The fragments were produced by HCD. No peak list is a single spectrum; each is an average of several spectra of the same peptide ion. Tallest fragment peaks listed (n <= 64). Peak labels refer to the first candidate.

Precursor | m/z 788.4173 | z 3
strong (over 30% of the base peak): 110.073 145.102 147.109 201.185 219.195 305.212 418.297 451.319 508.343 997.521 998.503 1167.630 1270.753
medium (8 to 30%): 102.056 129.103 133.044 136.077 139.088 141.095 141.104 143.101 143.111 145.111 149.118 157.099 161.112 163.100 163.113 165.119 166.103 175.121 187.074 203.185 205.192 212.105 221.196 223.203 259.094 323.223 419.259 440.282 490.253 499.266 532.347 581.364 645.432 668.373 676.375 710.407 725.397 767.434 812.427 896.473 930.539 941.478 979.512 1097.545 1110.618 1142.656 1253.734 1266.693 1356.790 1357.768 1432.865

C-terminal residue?
Lysine [K].

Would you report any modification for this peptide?
Yes, the peptide has an iTRAQ 8-plex tag on the N-terminus, carbamidomethylation on C15 and an iTRAQ 8-plex tag on K17.

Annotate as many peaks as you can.
| m/z | ion |
|---|---|
| 451.319 | y1 |
| 508.343 | y2 |
| 668.373 | y3 |
| 725.397 | y4 |
| 812.427 | y5 |
| 941.478 | y6 |
| 998.503 | y7 |
| 418.297 | b1 |
| 581.364 | b2 |
| 710.407 | b3 |
| 767.434 | b4 |
| 896.473 | b5 |
| 997.521 | b6 |
| 1110.618 | b7 |
| 1167.630 | b8 |
| 1266.693 | b9 |
| 979.512 | b6-H2O |
| 102.056 | Imm-E |
| 133.044 | Imm-C(cam) |
| 136.077 | Imm-Y |
| 305.212 | cleaved tag |

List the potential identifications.
(itraq8)-LYEGETLGVVGESGC(cam)GK(itraq8)
Confidence: secure

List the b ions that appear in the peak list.
b1, b2, b3, b4, b5, b6, b7, b8 and b9.

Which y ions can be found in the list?
y1, y2, y3, y4, y5, y6 and y7.

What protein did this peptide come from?
Oligopeptide transport ATP-binding protein OppF (oppF, P77737), residues 47 to 63.